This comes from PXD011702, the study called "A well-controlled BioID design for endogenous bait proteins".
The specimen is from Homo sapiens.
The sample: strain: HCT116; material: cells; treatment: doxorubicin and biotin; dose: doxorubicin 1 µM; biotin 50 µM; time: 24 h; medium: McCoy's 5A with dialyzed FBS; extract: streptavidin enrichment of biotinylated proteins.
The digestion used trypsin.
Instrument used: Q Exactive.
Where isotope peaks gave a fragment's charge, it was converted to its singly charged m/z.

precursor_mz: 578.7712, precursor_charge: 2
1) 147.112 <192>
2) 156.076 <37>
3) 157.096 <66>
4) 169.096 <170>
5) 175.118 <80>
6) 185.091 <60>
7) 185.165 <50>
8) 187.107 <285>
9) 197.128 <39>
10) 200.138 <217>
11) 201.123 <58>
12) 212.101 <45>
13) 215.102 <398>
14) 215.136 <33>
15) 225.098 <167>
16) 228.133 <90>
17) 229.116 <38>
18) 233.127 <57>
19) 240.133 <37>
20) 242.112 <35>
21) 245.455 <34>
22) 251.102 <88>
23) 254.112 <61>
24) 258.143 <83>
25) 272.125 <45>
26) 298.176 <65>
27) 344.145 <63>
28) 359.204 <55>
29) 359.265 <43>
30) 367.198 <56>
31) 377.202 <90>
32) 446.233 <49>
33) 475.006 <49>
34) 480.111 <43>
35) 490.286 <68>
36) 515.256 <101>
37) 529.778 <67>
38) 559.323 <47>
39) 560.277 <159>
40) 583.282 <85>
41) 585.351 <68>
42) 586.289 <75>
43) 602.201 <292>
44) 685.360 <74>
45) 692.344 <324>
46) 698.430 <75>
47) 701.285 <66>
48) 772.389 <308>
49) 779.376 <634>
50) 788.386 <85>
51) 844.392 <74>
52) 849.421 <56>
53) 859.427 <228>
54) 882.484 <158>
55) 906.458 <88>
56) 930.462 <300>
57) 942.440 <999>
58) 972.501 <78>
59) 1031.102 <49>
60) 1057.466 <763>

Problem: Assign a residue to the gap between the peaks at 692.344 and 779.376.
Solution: gap=87.032; residue=serine (S); residue mass=87.032

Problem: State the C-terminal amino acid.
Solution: Lysine, K.

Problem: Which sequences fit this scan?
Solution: VDYSDSLTEK - high

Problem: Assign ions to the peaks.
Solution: y1 = 147.112 | a2 = 187.107 | LT-H2O internal = 197.128 | SL internal = 201.123 | b2 = 215.102 | LT internal = 215.136 | YS internal = 251.102 | y2-H2O = 258.143 | y3 = 377.202 | y4 = 490.286 | y6 = 692.344 | y7 = 779.376 | y8 = 942.440 | y9 = 1057.466

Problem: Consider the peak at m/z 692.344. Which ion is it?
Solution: m/z 692.344 represents y6, namely the last 6 residues (DSLTEK), charge 1+.